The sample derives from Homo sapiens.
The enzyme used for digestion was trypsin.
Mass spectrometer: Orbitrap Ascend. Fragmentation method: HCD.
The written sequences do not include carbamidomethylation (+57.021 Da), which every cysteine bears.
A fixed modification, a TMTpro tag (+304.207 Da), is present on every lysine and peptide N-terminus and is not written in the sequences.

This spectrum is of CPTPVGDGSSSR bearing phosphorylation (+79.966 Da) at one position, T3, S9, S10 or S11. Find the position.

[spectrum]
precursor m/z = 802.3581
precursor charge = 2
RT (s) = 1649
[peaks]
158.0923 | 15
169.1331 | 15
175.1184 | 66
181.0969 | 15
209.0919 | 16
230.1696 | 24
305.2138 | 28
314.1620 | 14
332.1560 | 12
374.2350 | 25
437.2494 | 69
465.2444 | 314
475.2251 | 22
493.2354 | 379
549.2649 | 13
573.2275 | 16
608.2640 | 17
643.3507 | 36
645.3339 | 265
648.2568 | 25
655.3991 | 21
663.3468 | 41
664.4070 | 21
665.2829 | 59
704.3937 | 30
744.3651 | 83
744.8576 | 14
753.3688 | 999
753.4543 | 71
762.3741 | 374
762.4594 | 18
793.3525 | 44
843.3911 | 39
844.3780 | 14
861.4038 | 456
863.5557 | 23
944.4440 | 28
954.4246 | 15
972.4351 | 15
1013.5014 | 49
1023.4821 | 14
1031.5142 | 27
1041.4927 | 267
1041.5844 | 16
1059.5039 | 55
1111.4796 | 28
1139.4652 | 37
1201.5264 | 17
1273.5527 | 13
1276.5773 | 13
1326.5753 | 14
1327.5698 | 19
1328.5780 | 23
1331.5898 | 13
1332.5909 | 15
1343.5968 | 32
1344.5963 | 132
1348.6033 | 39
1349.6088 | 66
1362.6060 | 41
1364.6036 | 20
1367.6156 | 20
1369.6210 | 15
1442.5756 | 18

Modified at T3: CPT[Phospho]PVGDGSSSR. It is T3, and not S9, that fits y5 at 493.2354, y7 at 665.2829 and y9 at 861.4038. Modification at T3 explains y5 at 493.2354, y7 at 665.2829 and y9 at 861.4038; modification at S10 does not. Modification at T3 explains y5 at 493.2354, y7 at 665.2829 and y9 at 861.4038; modification at S11 does not.

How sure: almost certain
Ions assigned:
y1 175.1184
y5 493.2354
y6 608.2640
y7 665.2829
y9 861.4038
y11 1139.4652
b1 465.2444
b7 1111.4796
y1-NH3 158.0923
y3-NH3 332.1560
y5-H2O 475.2251
y7-NH3 648.2568
y9-H2O 843.3911
y9-NH3 844.3780
y10-H3PO4 944.4440
y11-H3PO4 1041.4927
b3-H3PO4 645.3339
b7-H3PO4 1013.5014
a1 437.2494
prec-H3PO4 2+ 753.3688
prec-H2O 2+ 793.3525
tag ion 305.2138